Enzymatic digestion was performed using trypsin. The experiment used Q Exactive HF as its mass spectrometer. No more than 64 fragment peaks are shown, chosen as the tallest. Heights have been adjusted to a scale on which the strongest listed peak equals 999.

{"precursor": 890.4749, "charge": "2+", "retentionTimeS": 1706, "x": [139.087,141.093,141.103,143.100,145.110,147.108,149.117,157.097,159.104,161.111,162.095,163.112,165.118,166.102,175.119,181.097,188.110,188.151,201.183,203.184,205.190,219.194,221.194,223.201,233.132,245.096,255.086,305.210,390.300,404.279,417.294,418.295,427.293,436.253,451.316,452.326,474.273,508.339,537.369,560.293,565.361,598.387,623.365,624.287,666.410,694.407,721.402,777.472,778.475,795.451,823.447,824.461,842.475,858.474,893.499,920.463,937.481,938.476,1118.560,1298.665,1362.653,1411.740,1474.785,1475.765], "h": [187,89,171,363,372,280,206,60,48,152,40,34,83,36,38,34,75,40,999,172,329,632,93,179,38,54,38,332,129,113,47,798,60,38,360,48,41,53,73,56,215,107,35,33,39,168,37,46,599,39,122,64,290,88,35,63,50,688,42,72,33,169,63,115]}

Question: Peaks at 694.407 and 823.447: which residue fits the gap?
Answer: They sit 129.040 apart, and that matches glutamate (E) (residue mass 129.043).

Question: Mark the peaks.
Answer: intact tag = 305.210, a1 = 390.300, b1 = 418.295, y1 = 451.316, a2 = 537.369, b2 = 565.361, y2 = 598.387, a3 = 666.410, b3 = 694.407, y4-CH4SO = 778.475, a4 = 795.451, b4 = 823.447, y4-H2O = 824.461, y4 = 842.475, p-CH4SO^2 = 858.474, y5-CH4SO = 893.499, b5-H2O = 920.463, b5 = 938.476, b7-CH4SO = 1118.560, y8 = 1362.653

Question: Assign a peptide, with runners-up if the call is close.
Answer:
#1 [iTRAQ8plex]-LFEEDPM[Oxidation]FK[iTRAQ8plex]	99%

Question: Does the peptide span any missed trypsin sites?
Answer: None.

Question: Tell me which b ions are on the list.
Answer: b1, b2, b3, b4 and b5.

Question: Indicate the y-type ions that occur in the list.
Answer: y1, y2, y4 and y8.

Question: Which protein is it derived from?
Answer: Fetuin B (A0A3Q1EAE6), residues 427 to 435.